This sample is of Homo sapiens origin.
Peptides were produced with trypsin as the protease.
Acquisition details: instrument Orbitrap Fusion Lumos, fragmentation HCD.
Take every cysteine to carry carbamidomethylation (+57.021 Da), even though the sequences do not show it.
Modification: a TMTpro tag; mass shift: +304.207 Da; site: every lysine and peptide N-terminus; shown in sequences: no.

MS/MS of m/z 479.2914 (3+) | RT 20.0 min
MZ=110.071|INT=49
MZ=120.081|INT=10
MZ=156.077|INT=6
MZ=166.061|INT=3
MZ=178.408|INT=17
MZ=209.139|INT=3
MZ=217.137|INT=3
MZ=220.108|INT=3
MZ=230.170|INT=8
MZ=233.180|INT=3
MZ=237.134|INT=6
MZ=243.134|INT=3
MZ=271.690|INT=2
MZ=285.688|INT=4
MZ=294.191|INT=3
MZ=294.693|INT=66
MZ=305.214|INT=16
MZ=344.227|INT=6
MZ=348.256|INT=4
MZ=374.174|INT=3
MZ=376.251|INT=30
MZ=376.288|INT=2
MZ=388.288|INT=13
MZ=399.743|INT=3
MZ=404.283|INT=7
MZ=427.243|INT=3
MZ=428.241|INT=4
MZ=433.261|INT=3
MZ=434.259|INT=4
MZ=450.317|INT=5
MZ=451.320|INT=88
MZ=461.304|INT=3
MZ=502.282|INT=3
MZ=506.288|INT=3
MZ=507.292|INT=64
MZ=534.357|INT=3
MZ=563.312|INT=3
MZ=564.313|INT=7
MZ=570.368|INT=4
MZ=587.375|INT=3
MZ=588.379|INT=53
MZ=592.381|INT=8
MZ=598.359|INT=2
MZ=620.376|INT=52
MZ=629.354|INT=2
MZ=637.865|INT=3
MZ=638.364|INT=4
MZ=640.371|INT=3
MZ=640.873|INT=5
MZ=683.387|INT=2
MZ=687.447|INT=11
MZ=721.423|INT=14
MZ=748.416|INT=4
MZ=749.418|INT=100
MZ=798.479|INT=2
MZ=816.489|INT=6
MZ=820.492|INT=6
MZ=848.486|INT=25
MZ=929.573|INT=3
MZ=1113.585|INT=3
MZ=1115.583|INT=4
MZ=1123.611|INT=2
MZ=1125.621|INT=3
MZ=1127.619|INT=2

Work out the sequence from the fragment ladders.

With m/z 479.2914 and charge 3+, the precursor has a neutral mass of 1434.852 Da.

The y ladder begins at 19.018 (water plus a proton) and is read from the C-terminus:
y1 451.320: +432.302 = K(+304.21)
y2 588.379: +137.059 = H
y3 687.447: +99.068 = V
y4 816.489: +129.042 = E
y5 929.573: +113.084 = L/I
From the end of the y ladder to the whole peptide (MH+): 506.29 = a gap that may be A + M, or T + T, after taking off the terminal +304.21 (this step gives no order)

From a start of one proton (1.007), the b ions read from the N-terminal end:
b1 376.251: +375.244 = A with the terminal +304.21
b2 507.292: +131.041 = M
b3 620.376: +113.084 = L/I
b4 749.418: +129.042 = E
b5 848.486: +99.068 = V
Whole peptide (MH+, less water) minus the last b ion: 569.36 = a gap that may be H + K(+304.21) (this step gives no order)

The peptide comes out as AMLEVHK, calculated mass 1434.851 Da. Caveat: nothing in these steps tells L from I.

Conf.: very high, 99%
Ion assignments: 451.320 -> y1 | 588.379 -> y2 | 294.693 -> y2^2 | 687.447 -> y3 | 344.227 -> y3^2 | 816.489 -> y4 | 929.573 -> y5 | 376.251 -> b1 | 507.292 -> b2 | 620.376 -> b3 | 749.418 -> b4 | 848.486 -> b5 | 570.368 -> y2-18 | 798.479 -> y4-18 | 399.743 -> y4-18^2 | 348.256 -> a1 | 592.381 -> a3 | 721.423 -> a4 | 820.492 -> a5 | 209.139 -> VH-28 internal | 237.134 -> VH internal | 243.134 -> LE internal | 374.174 -> MLE internal | 110.071 -> imm H | 305.214 -> tag ion